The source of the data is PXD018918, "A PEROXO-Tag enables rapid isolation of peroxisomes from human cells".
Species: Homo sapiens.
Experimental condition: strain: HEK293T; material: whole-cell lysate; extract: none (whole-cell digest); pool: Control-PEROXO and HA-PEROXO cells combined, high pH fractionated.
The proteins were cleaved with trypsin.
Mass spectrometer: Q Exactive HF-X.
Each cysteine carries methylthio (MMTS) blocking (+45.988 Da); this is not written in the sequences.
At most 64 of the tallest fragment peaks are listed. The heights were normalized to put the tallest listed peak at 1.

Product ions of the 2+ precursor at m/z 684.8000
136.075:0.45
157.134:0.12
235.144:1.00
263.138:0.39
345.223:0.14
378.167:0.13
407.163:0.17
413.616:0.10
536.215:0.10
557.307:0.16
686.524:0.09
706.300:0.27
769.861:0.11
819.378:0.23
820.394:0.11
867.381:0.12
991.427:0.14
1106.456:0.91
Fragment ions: y3 +GIR at 345.223 | y5 +PD at 557.307 | y6 +C at 706.300 | y7 +L at 819.378 | y9 +GD at 991.427 | y10 +D at 1106.456 | b2 +YV at 263.138 | b3 +D at 378.167 | a2 at 235.144 | imm Y at 136.075
Assignment: YVDGDLCPDGIR
How sure: near certain
Modified residues: only the fixed ones | Backbone bonds with an ion: 6 of 11 | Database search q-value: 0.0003 | Protein: Cation-independent mannose-6-phosphate receptor (IGF2R, P11717) | Residues: 1455-1466